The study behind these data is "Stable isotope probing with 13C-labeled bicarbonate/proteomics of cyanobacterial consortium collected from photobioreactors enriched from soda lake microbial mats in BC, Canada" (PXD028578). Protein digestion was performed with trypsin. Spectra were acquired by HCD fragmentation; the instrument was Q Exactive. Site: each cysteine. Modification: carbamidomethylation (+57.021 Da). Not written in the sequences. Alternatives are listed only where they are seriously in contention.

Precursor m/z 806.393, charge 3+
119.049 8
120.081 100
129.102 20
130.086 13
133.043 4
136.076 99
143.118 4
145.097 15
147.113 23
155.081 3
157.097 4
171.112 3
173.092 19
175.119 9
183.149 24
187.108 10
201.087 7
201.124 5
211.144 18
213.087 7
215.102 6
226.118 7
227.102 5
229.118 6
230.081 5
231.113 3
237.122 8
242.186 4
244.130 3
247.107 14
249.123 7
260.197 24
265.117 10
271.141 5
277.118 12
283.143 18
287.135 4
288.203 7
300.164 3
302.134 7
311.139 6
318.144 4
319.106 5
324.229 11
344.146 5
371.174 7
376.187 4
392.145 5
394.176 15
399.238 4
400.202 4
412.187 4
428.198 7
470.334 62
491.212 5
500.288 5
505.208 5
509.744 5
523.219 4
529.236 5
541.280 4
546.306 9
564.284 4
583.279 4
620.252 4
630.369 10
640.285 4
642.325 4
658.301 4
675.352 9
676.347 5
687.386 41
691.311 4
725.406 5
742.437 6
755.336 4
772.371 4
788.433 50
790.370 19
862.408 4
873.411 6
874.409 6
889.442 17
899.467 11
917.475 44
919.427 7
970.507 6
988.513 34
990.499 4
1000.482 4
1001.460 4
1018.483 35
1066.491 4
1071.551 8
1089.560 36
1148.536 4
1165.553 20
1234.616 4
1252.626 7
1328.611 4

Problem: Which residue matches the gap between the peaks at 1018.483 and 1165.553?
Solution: Difference 147.070, in line with phenylalanine (F) (residue mass 147.068).

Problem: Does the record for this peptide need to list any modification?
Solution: No reportable modification.

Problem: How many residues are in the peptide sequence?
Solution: Number of residues: 21.

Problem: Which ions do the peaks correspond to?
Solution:
147.113 y1
260.197 y2
470.334 y4
630.369 y5
687.386 y6
788.433 y7
917.475 y8
988.513 y9
1089.560 y10
1252.626 y11
157.097 b2
271.141 b3
399.238 b4
546.306 b5
675.352 b6
790.370 b7
889.442 b8
1018.483 b9
509.744 b9++
1165.553 b10
583.279 b10++
1328.611 b11
130.086 y1-NH3
242.186 y2-H2O
899.467 y8-H2O
970.507 y9-H2O
1071.551 y10-H2O
1234.616 y11-H2O
1000.482 b9-H2O
1001.460 b9-NH3
1148.536 b10-NH3
129.102 a2
145.097 internal TA-CO
155.081 internal TA-H2O
173.092 internal TA
183.149 internal PI-CO
187.108 internal DV-CO
201.087 internal AE
201.124 internal VE-CO
211.144 internal PI
215.102 internal DV
229.118 internal VE
237.122 internal YT-CO
247.107 internal YT-H2O
249.123 internal FE-CO
265.117 internal YT
277.118 internal FE
283.143 internal FY-CO
300.164 internal GNK
302.134 internal TAE
311.139 internal FY
319.106 internal TGC
324.229 internal PII
344.146 internal EDV
371.174 internal CPI
376.187 internal VEF
392.145 internal FED
394.176 internal FYT-H2O
412.187 internal FYT
428.198 internal GCPI
491.212 internal FEDV
120.081 imm F
133.043 imm C(cam)
136.076 imm Y

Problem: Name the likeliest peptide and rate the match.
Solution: {"VGNKFEDVEFYTAETGCPIIK": "very high, 99%"}

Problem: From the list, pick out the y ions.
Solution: y1, y2, y4, y5, y6, y7, y8, y9, y10 and y11.

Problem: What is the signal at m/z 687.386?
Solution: m/z 687.386 is labelled y6, which refers to the last 6 residues (GCPIIK), charge 1+.

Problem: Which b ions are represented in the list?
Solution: b2, b3, b4, b5, b6, b7, b8, b9, b10 and b11.

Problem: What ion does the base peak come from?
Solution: m/z 120.081 = imm F; the immonium ion of phenylalanine.